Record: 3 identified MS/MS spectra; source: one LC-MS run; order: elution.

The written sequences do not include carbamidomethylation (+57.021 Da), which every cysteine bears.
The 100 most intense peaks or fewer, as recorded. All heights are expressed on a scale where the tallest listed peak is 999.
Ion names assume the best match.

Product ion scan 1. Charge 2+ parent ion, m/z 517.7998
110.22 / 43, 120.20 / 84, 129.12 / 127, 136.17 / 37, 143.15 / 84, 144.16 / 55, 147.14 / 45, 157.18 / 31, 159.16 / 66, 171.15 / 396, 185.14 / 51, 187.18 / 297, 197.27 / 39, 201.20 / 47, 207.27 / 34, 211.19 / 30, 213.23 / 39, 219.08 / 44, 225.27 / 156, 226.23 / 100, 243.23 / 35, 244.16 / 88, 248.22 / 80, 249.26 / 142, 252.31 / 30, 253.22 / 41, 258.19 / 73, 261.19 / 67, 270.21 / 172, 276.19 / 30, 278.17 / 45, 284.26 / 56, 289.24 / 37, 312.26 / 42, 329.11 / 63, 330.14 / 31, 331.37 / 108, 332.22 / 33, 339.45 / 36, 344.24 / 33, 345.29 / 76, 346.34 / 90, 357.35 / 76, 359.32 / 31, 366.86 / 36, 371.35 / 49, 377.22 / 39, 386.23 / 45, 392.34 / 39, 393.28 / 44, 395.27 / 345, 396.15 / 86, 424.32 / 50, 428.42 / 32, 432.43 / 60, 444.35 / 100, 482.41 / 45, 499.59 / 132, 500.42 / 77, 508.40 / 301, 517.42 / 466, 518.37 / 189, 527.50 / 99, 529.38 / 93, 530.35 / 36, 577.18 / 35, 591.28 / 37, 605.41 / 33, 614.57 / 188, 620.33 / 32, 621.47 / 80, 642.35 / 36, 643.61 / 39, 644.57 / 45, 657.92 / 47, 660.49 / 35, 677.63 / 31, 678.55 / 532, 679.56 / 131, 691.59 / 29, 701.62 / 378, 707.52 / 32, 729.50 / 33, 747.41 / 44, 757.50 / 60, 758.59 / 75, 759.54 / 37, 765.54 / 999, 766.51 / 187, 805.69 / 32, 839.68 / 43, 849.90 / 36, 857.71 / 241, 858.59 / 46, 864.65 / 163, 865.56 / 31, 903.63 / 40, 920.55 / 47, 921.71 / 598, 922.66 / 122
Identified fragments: y1 +K (147.14); y2 +T (248.22); y3 +M(ox) (395.27); y4 +I (508.40); y5 +L (621.47); y6 +G (678.55); y7 +S (765.54); y8 +V (864.65); y9 +G (921.71); b2 +IG (171.15); b3 +V (270.21); b4 +S (357.35); b6 +GL (527.50); y1-H2O (129.12); y6-H2O (660.49); y9-H2O (903.63); b3-H2O (252.31); a2 (143.15); y3 iso1 (396.15); y6 iso1 (679.56); y7 iso1 (766.51); y8 iso1 (865.56); y9 iso1 (922.66)
Peptide call: IGVSGLIM(ox)TK - secure

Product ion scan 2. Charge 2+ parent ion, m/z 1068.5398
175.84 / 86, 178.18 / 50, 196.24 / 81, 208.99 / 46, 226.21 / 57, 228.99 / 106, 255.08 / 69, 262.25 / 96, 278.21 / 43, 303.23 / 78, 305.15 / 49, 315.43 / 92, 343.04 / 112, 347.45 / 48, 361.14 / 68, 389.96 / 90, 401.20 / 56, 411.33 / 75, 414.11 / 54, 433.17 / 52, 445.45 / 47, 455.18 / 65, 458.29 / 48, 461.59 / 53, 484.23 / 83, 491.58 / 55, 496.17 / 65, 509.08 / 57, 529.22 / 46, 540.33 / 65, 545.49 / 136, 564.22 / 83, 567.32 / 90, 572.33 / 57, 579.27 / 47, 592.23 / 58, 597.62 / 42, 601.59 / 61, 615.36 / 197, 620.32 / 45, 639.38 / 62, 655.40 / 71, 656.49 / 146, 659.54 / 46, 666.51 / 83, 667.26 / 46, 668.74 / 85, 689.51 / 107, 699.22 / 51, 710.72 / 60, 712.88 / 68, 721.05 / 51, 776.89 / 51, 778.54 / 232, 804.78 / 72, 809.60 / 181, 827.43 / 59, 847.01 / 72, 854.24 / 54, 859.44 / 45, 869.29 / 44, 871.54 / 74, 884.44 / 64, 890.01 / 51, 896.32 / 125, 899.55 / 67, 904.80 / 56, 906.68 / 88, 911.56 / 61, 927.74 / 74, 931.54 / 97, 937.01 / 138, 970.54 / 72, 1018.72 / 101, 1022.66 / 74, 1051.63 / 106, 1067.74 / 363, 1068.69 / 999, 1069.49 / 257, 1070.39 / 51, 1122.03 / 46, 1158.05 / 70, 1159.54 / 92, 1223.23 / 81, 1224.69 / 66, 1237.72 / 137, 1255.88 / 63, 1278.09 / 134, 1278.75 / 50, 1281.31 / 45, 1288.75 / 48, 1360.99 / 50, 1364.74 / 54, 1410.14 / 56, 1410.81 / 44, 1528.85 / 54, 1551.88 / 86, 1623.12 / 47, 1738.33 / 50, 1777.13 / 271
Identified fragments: y2 +SR (262.25); y13 (1237.72); y17 (1551.88); y18 +A (1623.12); y20 +PG (1777.13); b7 (656.49); b6-H2O (567.32); b12-H2O (1051.63); a10 (871.54)
Peptide call: YPVPGAAAATAVPAASYGTTGSR - probable

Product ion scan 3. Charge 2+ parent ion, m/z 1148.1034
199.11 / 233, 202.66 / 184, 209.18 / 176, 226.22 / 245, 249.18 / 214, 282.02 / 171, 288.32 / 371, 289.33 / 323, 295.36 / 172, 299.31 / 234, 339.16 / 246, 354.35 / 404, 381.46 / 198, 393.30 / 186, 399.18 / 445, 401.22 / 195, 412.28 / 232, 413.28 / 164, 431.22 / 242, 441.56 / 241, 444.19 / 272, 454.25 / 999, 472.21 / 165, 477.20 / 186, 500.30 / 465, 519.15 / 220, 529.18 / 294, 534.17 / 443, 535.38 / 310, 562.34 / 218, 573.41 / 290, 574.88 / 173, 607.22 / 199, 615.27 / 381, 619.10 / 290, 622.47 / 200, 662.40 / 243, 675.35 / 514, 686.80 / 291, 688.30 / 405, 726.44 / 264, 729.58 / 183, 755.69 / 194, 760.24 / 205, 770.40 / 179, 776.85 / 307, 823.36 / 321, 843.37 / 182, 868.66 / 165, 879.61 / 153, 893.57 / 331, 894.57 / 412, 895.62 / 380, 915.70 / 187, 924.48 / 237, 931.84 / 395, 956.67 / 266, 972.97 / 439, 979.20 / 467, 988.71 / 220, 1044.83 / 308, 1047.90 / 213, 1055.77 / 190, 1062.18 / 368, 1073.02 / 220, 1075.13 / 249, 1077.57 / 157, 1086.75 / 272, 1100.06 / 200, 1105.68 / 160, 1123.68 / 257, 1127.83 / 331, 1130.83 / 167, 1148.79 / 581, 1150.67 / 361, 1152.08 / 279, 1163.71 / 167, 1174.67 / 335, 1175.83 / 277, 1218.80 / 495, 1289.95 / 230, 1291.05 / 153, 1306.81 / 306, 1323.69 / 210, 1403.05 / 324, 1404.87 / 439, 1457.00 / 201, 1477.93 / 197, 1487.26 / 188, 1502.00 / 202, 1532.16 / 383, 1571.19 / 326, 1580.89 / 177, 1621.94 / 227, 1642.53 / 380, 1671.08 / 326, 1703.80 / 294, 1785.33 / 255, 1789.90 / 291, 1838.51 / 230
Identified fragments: y9 (915.70); y12 +FVG (1218.80); y13 +A (1289.95); y14 +L (1403.05); y15 +V (1502.00); y21++ (1062.18); b9 (893.57); b11 +LA (1077.57); b13 +FV (1323.69); y7-NH3 (726.44); b10-H2O (988.71); y13 iso1 (1291.05)
Peptide call: TAPLQDPAVLAFVGATPAEVGDR - probable

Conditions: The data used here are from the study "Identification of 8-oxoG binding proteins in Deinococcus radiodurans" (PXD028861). organism=Deinococcus radiodurans R1 = ATCC 13939 = DSM 20539. The sample: strain: R1 (ATCC 13939); material: whole-cell lysate; genotype: wild type; treatment: 8-oxoG-modified RNA bait; medium: TGY; time: harvested at OD600 0.8; extract: RNA affinity pull-down eluate. Proteins were proteolysed with trypsin. Fragmentation | HCD. Fragment masses are of low resolution, good to about 0.5 m/z.